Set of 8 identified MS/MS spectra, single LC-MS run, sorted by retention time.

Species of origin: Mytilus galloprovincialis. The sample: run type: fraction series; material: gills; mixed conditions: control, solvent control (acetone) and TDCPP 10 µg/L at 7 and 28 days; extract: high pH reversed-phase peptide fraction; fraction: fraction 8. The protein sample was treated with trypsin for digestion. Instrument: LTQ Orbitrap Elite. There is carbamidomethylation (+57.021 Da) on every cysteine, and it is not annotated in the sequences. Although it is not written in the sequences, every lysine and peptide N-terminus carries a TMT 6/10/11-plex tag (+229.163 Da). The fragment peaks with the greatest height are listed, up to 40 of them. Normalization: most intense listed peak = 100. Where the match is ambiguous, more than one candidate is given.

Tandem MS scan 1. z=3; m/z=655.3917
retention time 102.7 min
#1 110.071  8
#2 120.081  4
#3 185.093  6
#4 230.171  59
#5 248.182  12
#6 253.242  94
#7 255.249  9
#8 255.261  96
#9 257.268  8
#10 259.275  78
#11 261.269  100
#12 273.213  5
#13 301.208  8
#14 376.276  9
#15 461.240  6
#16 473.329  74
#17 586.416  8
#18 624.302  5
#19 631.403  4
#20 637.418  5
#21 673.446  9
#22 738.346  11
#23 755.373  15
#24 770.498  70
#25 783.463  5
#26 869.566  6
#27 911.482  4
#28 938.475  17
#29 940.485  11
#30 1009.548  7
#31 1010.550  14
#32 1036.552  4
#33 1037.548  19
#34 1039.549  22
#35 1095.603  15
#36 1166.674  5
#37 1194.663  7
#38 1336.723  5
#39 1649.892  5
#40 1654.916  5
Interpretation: ACYNKVPSLPK (secure, 99%)
Precursor mass error: -0.0 ppm | Explained intensity: 35% | Backbone bonds with an ion: 10 of 10
Annotated peaks: 230.17 intact tag; 273.21 a1; 301.21 b1; 376.28 y1; 461.24 b2; 473.33 y2; 586.42 y3; 624.30 b3; 673.45 y4; 738.35 b4; 770.50 y5; 869.57 y6; 1095.60 b5; 1166.67 a6; 1194.66 b6

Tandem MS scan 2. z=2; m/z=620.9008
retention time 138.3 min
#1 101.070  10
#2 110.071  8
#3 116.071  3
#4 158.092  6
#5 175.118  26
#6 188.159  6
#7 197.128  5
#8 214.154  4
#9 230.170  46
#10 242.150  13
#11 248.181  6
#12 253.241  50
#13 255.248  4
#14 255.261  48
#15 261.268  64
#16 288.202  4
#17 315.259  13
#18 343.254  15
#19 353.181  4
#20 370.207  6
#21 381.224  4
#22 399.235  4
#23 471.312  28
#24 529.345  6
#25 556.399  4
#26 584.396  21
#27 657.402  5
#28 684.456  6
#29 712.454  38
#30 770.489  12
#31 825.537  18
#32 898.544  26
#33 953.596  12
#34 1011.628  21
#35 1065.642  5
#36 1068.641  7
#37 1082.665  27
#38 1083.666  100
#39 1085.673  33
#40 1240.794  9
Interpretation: LQLQLQLR (secure, 99%)
Precursor mass error: +0.4 ppm | Explained intensity: 43% | Backbone bonds with an ion: 7 of 7
Annotated peaks: 101.07 Q immonium; 158.09 y1-NH3; 175.12 y1; 230.17 intact tag; 288.20 y2; 315.26 a1; 343.25 b1; 370.21 internal-QLQ; 399.24 y3-NH3; 471.31 b2; 529.35 y4; 556.40 a3; 584.40 b3; 657.40 y5; 684.46 a4; 712.45 b4; 770.49 y6; 825.54 b5; 898.54 y7; 953.60 b6; 1240.79 precursor

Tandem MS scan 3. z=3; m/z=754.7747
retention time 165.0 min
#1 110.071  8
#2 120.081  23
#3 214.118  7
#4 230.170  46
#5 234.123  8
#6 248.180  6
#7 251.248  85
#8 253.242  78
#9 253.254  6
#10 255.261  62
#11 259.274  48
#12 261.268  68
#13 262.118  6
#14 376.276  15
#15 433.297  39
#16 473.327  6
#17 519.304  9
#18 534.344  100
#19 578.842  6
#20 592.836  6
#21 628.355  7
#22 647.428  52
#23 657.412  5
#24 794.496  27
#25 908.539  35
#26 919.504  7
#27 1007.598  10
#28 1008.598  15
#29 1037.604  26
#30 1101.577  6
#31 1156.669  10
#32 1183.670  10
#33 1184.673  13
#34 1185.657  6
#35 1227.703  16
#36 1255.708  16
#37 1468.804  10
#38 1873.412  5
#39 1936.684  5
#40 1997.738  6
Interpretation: KGTYEFAVNFITGK (secure, 99%)
Precursor mass error: -0.3 ppm | Explained intensity: 51% | Backbone bonds with an ion: 9 of 13
Annotated peaks: 120.08 F immonium; 214.12 internal-VN; 230.17 intact tag; 234.12 internal-NF-CO; 262.12 internal-NF; 376.28 y1; 433.30 y2; 519.30 b5^2; 534.34 y3; 592.84 b6^2; 628.36 b7^2; 647.43 y4; 794.50 y5; 908.54 y6; 1007.60 y7; 1037.60 b5; 1156.67 a6; 1184.67 b6; 1255.71 b7; 1468.80 b9

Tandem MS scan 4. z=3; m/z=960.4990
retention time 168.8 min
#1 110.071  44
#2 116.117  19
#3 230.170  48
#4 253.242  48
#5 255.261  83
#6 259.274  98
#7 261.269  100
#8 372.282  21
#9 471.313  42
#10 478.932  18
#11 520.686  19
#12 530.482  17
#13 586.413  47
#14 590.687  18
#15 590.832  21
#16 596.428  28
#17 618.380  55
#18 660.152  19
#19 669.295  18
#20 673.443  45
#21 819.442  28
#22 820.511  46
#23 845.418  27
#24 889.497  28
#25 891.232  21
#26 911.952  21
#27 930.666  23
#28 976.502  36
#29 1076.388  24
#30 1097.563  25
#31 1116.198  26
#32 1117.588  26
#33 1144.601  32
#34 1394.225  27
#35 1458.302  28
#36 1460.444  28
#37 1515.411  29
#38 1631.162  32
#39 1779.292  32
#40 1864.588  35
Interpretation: GIAFPTCVSVNNCICHFSPLK (probable, 90%)
Precursor mass error: +1.9 ppm | Explained intensity: 32% | Backbone bonds with an ion: 7 of 20
Annotated peaks: 110.07 H immonium; 230.17 intact tag; 372.28 a2; 471.31 b3; 586.41 y3; 618.38 b4; 673.44 y4; 820.51 y5; 976.50 b7; 1117.59 y7; 1144.60 b9-H2O

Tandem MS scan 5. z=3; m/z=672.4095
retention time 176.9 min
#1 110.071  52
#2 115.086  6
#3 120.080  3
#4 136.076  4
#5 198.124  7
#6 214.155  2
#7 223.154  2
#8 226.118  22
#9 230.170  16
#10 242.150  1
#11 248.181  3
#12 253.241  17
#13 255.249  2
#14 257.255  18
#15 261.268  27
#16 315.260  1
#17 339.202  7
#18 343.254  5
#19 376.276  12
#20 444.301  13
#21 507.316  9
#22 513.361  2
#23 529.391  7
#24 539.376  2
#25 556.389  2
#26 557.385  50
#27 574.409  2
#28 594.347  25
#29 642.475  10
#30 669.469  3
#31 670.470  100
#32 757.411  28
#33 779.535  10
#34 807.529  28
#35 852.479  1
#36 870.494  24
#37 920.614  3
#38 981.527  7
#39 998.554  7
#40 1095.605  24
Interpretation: LTLLHIPQLYSMK (secure, 99%)
Precursor mass error: +0.6 ppm | Explained intensity: 85% | Backbone bonds with an ion: 12 of 12
Annotated peaks: 110.07 H immonium; 136.08 Y immonium; 198.12 internal-PQ-CO; 214.16 internal-QL-CO; 226.12 internal-PQ; 230.17 intact tag; 242.15 internal-QL; 315.26 a1; 339.20 internal-IPQ; 343.25 b1; 376.28 y1; 444.30 b2; 507.32 y2; 529.39 a3; 539.38 b3-H2O; 557.39 b3; 594.35 y3; 642.48 a4; 670.47 b4; 757.41 y4; 779.54 a5; 807.53 b5; 852.48 y5-H2O; 870.49 y5; 920.61 b6; 981.53 y6-NH3; 998.55 y6; 1095.61 y7

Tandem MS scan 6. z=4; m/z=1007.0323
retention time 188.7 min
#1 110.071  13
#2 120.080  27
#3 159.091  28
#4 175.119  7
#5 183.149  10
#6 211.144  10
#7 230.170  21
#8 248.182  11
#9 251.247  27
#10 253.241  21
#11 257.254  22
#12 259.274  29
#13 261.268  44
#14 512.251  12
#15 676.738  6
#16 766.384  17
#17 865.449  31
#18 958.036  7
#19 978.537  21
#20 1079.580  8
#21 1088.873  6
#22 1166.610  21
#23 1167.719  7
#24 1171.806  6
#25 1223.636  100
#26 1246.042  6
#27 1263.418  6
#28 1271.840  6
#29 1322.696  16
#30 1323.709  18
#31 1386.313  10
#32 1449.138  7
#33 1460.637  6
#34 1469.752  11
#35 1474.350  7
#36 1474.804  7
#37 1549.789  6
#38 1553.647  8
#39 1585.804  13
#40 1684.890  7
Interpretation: EHTLVKPYQGSGASMPLWDFVGSTLVTNNYVR (probable, 90%)
Precursor mass error: +1.9 ppm | Explained intensity: 58% | Backbone bonds with an ion: 9 of 31
Annotated peaks: 110.07 H immonium; 120.08 F immonium; 159.09 W immonium; 175.12 y1; 183.15 internal-PL-CO; 211.14 internal-PL; 230.17 intact tag; 512.25 internal-PLWD; 766.38 y6; 865.45 y7; 978.54 y8; 1079.58 y9; 1166.61 y10; 1223.64 y11; 1322.70 y12; 1323.71 y12+i; 1469.75 y13

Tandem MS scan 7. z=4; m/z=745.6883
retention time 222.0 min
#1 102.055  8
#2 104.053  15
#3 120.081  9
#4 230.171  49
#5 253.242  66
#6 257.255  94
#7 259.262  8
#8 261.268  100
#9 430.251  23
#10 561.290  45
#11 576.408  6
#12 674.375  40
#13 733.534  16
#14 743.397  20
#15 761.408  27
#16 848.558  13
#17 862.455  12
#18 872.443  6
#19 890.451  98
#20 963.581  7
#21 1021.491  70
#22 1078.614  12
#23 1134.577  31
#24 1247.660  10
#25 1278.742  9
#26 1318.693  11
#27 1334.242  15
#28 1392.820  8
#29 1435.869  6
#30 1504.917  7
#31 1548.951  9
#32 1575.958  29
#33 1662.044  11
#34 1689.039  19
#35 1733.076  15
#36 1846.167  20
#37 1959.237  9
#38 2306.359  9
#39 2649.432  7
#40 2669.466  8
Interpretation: AEMISEMLLALIKDDDKK (secure, 99%)
Precursor mass error: +1.1 ppm | Explained intensity: 61% | Backbone bonds with an ion: 15 of 17
Annotated peaks: 102.06 E immonium; 104.05 M immonium; 230.17 intact tag; 430.25 b2; 561.29 b3; 674.38 b4; 733.53 y2; 743.40 b5-H2O; 761.41 b5; 848.56 y3; 862.46 a6; 872.44 b6-H2O; 890.45 b6; 963.58 y4; 1021.49 b7; 1078.61 y5; 1134.58 b8; 1247.66 b9; 1318.69 b10; 1435.87 y6; 1548.95 y7; 1662.04 y8; 1733.08 y9; 1846.17 y10; 1959.24 y11; 2306.36 y14

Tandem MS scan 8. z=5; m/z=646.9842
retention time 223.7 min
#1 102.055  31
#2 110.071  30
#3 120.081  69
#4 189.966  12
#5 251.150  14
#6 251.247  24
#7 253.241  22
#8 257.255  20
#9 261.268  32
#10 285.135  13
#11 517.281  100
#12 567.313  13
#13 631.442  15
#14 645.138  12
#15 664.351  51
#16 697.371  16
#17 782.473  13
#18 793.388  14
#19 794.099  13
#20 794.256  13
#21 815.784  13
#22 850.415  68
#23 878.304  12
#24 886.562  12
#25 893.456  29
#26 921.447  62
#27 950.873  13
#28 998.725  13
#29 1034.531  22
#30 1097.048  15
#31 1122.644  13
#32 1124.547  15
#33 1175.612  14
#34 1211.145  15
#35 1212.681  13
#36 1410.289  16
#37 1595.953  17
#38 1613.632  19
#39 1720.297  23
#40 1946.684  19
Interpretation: GTEFEGAIIALFHLIATKNDKVR (probable, 90%)
Precursor mass error: +1.6 ppm | Explained intensity: 55% | Backbone bonds with an ion: 7 of 22
Annotated peaks: 102.06 E immonium; 110.07 H immonium; 120.08 F immonium; 251.15 internal-HL; 285.14 internal-FH; 517.28 b3; 631.44 y3; 664.35 b4; 793.39 b5; 850.42 b6; 893.46 a7; 921.45 b7; 1034.53 b8